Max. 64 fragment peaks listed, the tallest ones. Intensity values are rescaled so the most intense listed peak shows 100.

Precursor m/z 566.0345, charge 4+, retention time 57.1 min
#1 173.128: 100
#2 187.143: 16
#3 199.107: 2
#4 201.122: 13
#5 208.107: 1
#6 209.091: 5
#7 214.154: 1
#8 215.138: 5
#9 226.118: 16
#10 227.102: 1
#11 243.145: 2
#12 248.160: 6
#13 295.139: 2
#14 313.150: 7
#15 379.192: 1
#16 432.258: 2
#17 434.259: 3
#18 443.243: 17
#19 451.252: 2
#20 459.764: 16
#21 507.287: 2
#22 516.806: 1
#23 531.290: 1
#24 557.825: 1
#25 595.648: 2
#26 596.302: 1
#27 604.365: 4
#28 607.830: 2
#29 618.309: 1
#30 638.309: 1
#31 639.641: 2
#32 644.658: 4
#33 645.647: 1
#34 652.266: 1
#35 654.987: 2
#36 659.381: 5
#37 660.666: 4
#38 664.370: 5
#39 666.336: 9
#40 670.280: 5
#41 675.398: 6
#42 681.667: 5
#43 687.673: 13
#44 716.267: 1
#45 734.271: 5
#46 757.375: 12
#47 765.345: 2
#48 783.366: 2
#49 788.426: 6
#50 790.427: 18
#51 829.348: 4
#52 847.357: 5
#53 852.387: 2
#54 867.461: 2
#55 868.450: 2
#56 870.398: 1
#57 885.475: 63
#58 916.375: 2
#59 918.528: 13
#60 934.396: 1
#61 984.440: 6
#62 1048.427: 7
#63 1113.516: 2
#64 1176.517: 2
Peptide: SIEM[Oxidation]GREDLSNKPENIREK
ID confidence: 0.99
Modified residues: oxidation on M4
Molecular formula: C92H157N29O35S
Calculated monoisotopic mass: 2260.1118 Da
Error: -1.3 ppm
Matched intensity: 55%
Backbone bonds with an ion: 10 of 18
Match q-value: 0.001
Precursor neutral mass: 2260.109 Da
Peak assignments: 173.128 -> a2 | 199.107 -> int PE-CO | 201.122 -> b2 | 209.091 -> int PE-H2O | 227.102 -> int PE | 243.145 -> int NK | 432.258 -> y3 | 443.243 -> y7²⁺ | 507.287 -> y8²⁺ | 595.648 -> y15³⁺ | 607.830 -> y10²⁺ | 644.658 -> y16³⁺ | 659.381 -> y5 | 664.370 -> y11²⁺ | 687.673 -> y17³⁺ | 788.426 -> y6 | 867.461 -> y7-H2O | 868.450 -> y7-NH3 | 870.398 -> b8-CH4SO | 885.475 -> y7 | 916.375 -> b8-H2O | 934.396 -> b8

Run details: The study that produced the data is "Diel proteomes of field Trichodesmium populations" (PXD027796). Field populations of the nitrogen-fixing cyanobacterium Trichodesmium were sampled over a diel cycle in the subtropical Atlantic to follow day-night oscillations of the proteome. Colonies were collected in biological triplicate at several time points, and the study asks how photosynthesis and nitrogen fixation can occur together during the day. Hand-picked colonies rinsed in filtered seawater, collected on 0.2 µm filters and flash frozen; SDS protein extraction, tube-gel trypsin digestion; 4 h C18 nanoLC gradient on a Q Exactive HF, MS1 m/z 380-1280, data-dependent acquisition. Sample details: organism: Trichodesmium; material: colonies of mixed morphology; setting: open ocean surface, subtropical Atlantic; extract: SDS protein extract, tryptic digest. Cleavage enzyme: trypsin. For these measurements the instrument was Q Exactive HF.